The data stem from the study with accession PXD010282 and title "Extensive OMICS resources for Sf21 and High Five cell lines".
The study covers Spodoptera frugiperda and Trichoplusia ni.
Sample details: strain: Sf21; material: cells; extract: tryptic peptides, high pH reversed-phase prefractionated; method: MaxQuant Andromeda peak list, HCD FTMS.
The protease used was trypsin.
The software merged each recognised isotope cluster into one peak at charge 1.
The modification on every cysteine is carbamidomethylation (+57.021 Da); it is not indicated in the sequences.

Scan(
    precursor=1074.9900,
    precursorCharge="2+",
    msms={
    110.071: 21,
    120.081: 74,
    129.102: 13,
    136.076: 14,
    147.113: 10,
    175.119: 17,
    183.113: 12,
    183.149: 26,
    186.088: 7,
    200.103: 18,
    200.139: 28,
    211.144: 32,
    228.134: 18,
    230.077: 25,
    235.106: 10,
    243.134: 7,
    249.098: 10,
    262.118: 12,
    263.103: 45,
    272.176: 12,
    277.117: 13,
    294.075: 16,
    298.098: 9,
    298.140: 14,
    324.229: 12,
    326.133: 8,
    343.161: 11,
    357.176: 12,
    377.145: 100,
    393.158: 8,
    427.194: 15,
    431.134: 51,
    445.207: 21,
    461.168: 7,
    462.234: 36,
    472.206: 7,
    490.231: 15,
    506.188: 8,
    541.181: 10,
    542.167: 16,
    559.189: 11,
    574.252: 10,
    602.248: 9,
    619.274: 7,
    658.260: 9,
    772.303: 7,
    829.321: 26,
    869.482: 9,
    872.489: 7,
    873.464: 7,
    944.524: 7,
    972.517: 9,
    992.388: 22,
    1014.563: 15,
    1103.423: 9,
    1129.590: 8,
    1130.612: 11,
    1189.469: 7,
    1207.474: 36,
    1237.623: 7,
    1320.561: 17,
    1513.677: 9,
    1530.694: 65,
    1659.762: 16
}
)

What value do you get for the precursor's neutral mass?
2147.965 Da, from (m/z − 1.00728) × 2.

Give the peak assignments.
y2 294.08 | y3 431.13 | y4 559.19 | y5 658.26 | y6 772.30 | y7 829.32 | y8 992.39 | y10 1207.47 | y11 1320.56 | y13 1530.69 | b2 263.10 | b3 377.15 | b4 490.23 | b5 619.27 | y4-H2O 541.18 | y4-NH3 542.17 | y9-NH3 1103.42 | y10-H2O 1189.47 | y13-NH3 1513.68 | b5-NH3 602.25 | a2 235.11 | a4 462.23 | internal PL-CO 183.15 | internal NI-CO 200.14 | internal PL 211.14 | internal NI 228.13 | internal DN 230.08 | internal IE 243.13 | internal HC 298.10 | internal PLL 324.23 | internal DNI 343.16 | internal NIE 357.18 | internal DNIE 472.21 | imm(H) 110.07 | imm(F) 120.08 | imm(Y) 136.08

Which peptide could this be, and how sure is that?
FDNIEPLLSQYGNVQHCD
Confidence: almost certain
Lower-ranked matches: nothing close

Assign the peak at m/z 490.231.
The identity of the m/z 490.231 peak is b4: the first 4 residues (FDNI), charge 1+.

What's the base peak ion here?
m/z 377.145 represents b3, namely the first 3 residues (FDN), charge 1+.

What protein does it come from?
Insulin-like growth factor 2 mRNA-binding protein 1 isoform X1 (LOC113494044, A0A7E5VI30, Trichoplusia ni), residues 47 to 64 (other genes whose proteins hold it: 1).

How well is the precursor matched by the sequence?
Calc. m/z 1074.9864, error +3.4 ppm.